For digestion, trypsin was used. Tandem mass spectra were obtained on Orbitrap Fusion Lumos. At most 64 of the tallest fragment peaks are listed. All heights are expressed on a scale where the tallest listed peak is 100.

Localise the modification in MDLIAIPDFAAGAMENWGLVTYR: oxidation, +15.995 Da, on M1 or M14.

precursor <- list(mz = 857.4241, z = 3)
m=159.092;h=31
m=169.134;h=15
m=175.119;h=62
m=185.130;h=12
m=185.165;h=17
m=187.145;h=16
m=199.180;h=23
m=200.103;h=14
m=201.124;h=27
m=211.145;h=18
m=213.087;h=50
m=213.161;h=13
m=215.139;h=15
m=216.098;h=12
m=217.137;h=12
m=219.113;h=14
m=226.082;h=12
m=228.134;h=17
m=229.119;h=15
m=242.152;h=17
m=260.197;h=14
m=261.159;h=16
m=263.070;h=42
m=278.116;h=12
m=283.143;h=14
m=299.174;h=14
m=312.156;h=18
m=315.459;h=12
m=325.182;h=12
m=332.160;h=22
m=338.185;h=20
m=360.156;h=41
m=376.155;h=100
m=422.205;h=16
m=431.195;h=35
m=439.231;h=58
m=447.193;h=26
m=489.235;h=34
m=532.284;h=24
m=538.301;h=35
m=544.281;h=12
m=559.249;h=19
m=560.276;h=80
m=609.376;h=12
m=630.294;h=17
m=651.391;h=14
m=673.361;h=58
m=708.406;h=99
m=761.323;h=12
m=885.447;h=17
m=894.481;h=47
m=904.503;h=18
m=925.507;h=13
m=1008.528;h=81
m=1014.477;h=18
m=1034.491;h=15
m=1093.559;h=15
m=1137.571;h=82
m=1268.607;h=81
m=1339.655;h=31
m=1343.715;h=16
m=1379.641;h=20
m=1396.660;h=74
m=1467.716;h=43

M1 bears the modification, and the peptide is M(ox)DLIAIPDFAAGAMENWGLVTYR. A modification at M1 accounts for b3 at 376.155, y10 at 1268.607 and y12 at 1396.660, whereas one at M14 does not.

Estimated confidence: 99%
Ion assignments: 376.155 b3, 708.406 y6, 1137.571 y9, 1008.528 y8, 1268.607 y10, 560.276 b5, 1396.660 y12, 175.119 y1, 673.361 b6, 439.231 y3, 213.087 internal PD, 894.481 y7, 1467.716 y13, 263.070 b2, 360.156 internal PDF, 431.195 internal PDFA, 538.301 y4, 489.235 b4, 159.092 imm W, 1339.655 y11, 201.124 internal VT, 532.284 a5, 1379.641 y12-NH3, 338.185 y2, 559.249 internal PDFAAG, 312.156 b3-CH4SO, 211.145 internal IP, 185.165 internal LV-CO, 885.447 b8, 422.205 y3-NH3, 229.119 internal DL, 651.391 y5, 219.113 internal FA, 200.103 internal AAG, 213.161 internal LV, 185.130 internal IA